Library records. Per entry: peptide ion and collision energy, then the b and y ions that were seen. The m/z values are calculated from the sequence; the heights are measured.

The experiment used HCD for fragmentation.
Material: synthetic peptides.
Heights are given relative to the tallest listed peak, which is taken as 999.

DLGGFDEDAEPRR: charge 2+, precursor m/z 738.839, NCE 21
175.12;43 [y1],
229.12;13 [b2],
428.27;212 [y3],
436.71;210 [y7(2+)],
490.23;16 [b5],
567.76;14 [y9(2+)],
596.27;14 [y10(2+)],
605.26;101 [b6],
624.78;89 [y11(2+)],
628.35;224 [y5],
681.33;999 [y12(2+)],
734.30;33 [b7],
743.38;27 [y6],
849.33;148 [b8],
872.42;99 [y7],
1049.41;97 [b10],
1302.56;16 [b12]

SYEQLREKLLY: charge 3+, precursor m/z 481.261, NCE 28
182.08;110 [y1],
251.10;91 [b2],
295.17;81 [y2],
380.15;8 [b3],
408.25;7 [y3],
411.25;10 [y6(2+)],
467.79;22 [y7(2+)],
517.77;2 [b8(2+)],
531.82;117 [y8(2+)],
536.34;5 [y4],
574.31;22 [b9(2+)],
596.34;999 [y9(2+)],
665.39;4 [y5],
677.87;187 [y10(2+)],
821.49;5 [y6],
934.57;8 [y7],
1034.53;2 [b8],
1062.63;3 [y8]

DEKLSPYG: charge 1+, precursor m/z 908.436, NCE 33
239.10;199 [y2],
245.08;138 [b2],
336.16;726 [y3],
373.17;297 [b3],
423.19;466 [y4],
486.26;848 [b4],
536.27;13 [y5],
573.29;999 [b5],
664.37;95 [y6],
670.34;37 [b6],
793.41;44 [y7],
833.40;39 [b7]

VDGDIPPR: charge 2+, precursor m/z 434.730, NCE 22
175.12;43 [y1],
215.10;398 [b2],
241.66;6 [y4(2+)],
272.12;51 [b3],
272.17;34 [y2],
369.22;999 [y3],
385.20;12 [y7(2+)],
387.15;195 [b4],
482.31;300 [y4],
500.24;128 [b5],
597.34;58 [y5],
654.36;727 [y6],
769.38;509 [y7]

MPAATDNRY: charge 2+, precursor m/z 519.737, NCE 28
182.08;4 [y1],
229.10;60 [b2],
300.14;127 [b3],
334.65;6 [y5(2+)],
338.18;4 [y2],
370.17;2 [y6(2+)],
371.17;42 [b4],
405.69;4 [y7(2+)],
429.20;10 [b8(2+)],
452.23;165 [y3],
454.22;999 [y8(2+)],
472.22;9 [b5],
567.25;57 [y4],
587.25;29 [b6],
668.30;197 [y5],
739.34;275 [y6],
810.37;398 [y7],
907.43;299 [y8]

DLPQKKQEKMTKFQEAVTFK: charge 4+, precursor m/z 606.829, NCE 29
147.11;185 [y1],
229.12;120 [b2],
294.18;60 [y2],
395.23;52 [y3],
484.26;18 [b8(2+)],
485.26;23 [y8(2+)],
486.60;26 [y12(3+)],
494.30;17 [y4],
548.31;43 [b9(2+)],
549.30;43 [y9(2+)],
565.33;45 [y5],
572.30;21 [y14(3+)],
599.83;30 [y10(2+)],
615.00;34 [y15(3+)],
644.34;22 [b16(3+)],
657.70;92 [y16(3+)],
665.35;66 [y11(2+)],
677.36;25 [b17(3+)],
694.38;121 [y6],
700.38;77 [y17(3+)],
711.05;24 [b18(3+)],
729.39;70 [y12(2+)],
732.73;999 [y18(3+)],
793.92;18 [y13(2+)],
822.44;36 [y7],
857.95;26 [y14(2+)],
921.99;18 [y15(2+)],
969.50;48 [y8],
986.04;43 [y16(2+)]

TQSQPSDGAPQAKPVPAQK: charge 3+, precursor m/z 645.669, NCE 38
147.11;250 [y1],
230.11;999 [b2],
275.17;122 [y2],
317.15;194 [b3],
346.21;87 [y3],
443.26;868 [y4],
532.32;275 [y10(2+)],
629.29;84 [b6],
639.38;496 [y6],
697.38;100 [y14(2+)],
745.90;290 [y15(2+)],
767.48;72 [y7],
838.51;78 [y8],
1063.63;612 [y10],
1490.80;65 [y15]

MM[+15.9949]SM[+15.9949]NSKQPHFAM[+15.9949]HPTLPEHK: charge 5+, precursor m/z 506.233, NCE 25
147.11;205 [y1],
255.64;57 [y4(2+)],
279.08;124 [b2],
284.17;225 [y2],
402.17;94 [b10(3+)],
411.23;999 [y7(2+)],
413.21;28 [y3],
441.89;34 [y11(3+)],
510.27;305 [y4],
523.88;38 [b13(3+)],
569.57;328 [b14(3+)],
602.75;66 [b10(2+)],
605.31;86 [y15(3+)],
623.35;126 [y5],
635.60;48 [b16(3+)],
662.33;169 [y11(2+)],
672.34;49 [y17(3+)],
724.40;55 [y6],
785.32;90 [b13(2+)],
821.45;52 [y7]

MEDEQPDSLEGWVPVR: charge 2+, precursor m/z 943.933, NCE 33
175.12;95 [y1],
261.09;202 [b2],
274.19;14 [y2],
371.24;614 [y3],
376.12;275 [b3],
470.31;176 [y4],
505.16;180 [b4],
627.83;33 [y11(2+)],
633.22;83 [b5],
656.39;32 [y5],
691.86;3 [y12(2+)],
713.41;237 [y6],
730.27;6 [b6],
842.45;148 [y7],
932.33;8 [b8],
955.54;64 [y8],
1042.57;170 [y9],
1157.59;59 [y10],
1174.46;4 [b10],
1254.65;999 [y11],
1382.71;52 [y12],
1417.56;4 [b12],
1511.75;18 [y13],
1516.63;6 [b13],
1626.78;27 [y14]

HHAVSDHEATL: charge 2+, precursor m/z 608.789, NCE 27
233.15;141 [y2],
275.13;565 [b2],
392.68;125 [b7(2+)],
457.20;918 [b8(2+)],
492.72;999 [b9(2+)],
540.26;534 [y10(2+)],
543.24;603 [b10(2+)],
942.45;565 [y9]